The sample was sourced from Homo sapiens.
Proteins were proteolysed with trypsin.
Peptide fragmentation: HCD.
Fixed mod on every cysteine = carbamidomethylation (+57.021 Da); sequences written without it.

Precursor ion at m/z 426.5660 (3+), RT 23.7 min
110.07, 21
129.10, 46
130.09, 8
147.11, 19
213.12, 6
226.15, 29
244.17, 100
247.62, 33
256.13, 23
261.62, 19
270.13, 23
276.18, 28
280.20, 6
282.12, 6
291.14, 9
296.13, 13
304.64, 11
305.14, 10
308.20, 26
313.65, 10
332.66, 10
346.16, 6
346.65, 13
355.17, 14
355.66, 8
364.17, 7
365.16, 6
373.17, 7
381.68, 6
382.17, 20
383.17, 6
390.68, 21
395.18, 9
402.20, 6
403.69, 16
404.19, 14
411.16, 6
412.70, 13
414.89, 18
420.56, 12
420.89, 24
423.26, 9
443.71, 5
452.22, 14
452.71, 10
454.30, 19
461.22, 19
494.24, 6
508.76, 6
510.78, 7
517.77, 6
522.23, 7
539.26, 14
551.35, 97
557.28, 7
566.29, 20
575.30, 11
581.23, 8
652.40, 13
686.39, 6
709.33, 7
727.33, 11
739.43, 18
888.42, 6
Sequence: KESGHSTPPLPK (confidence 99%)
Molecular formula: C56H92N16O18
Calculated monoisotopic mass: 1276.6776 Da
Mass error: -1.1 ppm
From protein: Neural proliferation differentiation and control protein 1 (NPDC1, Q9NQX5)
Taxon: Homo sapiens
Residues the ladder does not order: S3-G4
Labelled peaks:
y(1)	147.11
y(2)	244.17
y(4)	454.30
y(5)	551.35
y(5)^2	276.18
y(6)	652.40
y(7)	739.43
y(10)^2	510.78
y(11)^2	575.30
b(4)	402.20
b(5)	539.26
b(5)^2	270.13
b(6)^2	313.65
b(7)	727.33
b(7)^2	364.17
b(8)^2	412.70
b(9)^2	461.22
b(10)^2	517.77
b(11)^2	566.29
y(1)-H2O	129.10
y(1)-NH3	130.09
y(2)-H2O	226.15
b(5)-NH3	522.23
b(5)-NH3^2	261.62
b(6)-H2O^2	304.64
b(6)-NH3^2	305.14
b(7)-H2O	709.33
b(7)-H2O^2	355.17
b(8)-H2O^2	403.69
b(8)-NH3^2	404.19
b(9)-NH3^2	452.71
b(10)-H2O^2	508.76
b(11)-H2O^2	557.28
prec-H2O^3	420.56
prec-NH3^3	420.89
int SGH	282.12
int PPL	308.20
int GHST	383.17
int ESGH	411.16
immonium H	110.07